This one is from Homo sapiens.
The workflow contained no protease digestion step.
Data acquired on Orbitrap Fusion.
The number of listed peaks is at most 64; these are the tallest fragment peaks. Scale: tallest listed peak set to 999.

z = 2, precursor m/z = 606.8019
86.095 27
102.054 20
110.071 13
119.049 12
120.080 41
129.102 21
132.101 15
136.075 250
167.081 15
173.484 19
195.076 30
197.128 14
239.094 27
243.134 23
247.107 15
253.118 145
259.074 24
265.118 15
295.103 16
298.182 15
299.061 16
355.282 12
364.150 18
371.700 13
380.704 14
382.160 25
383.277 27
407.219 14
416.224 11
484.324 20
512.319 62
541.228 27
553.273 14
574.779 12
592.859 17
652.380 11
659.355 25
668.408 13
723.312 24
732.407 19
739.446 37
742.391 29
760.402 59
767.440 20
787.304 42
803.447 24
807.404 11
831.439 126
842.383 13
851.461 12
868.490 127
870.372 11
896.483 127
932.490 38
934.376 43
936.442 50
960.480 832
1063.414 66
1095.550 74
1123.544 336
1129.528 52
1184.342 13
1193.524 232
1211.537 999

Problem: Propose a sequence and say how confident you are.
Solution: RLIEM[Oxidation]TAEYA
Certainty: very strong
Also possible: nothing close

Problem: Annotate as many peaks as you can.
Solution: 253.118 is y2; 382.160 is y3; 383.277 is b3; 512.319 is b4; 659.355 is b5; 760.402 is b6; 380.704 is b6(2+); 831.439 is b7; 416.224 is b7(2+); 960.480 is b8; 1123.544 is b9; 364.150 is y3-H2O; 742.391 is b6-H2O; 371.700 is b6-H2O(2+); 767.440 is b7-CH4SO; 407.219 is b7-H2O(2+); 896.483 is b8-CH4SO; 553.273 is b9-H2O(2+); 355.282 is a3; 484.324 is a4; 732.407 is a6; 803.447 is a7; 932.490 is a8; 1095.550 is a9; 243.134 is int. IE; 86.095 is imm L/I; 102.054 is imm E; 136.075 is imm Y

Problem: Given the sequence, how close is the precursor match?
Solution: The error is +3.0 ppm relative to the theoretical m/z of 606.8001.

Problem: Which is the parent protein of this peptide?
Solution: Complex I assembly factor ACAD9, mitochondrial (ACAD9, Q9H845), residues 317 to 326.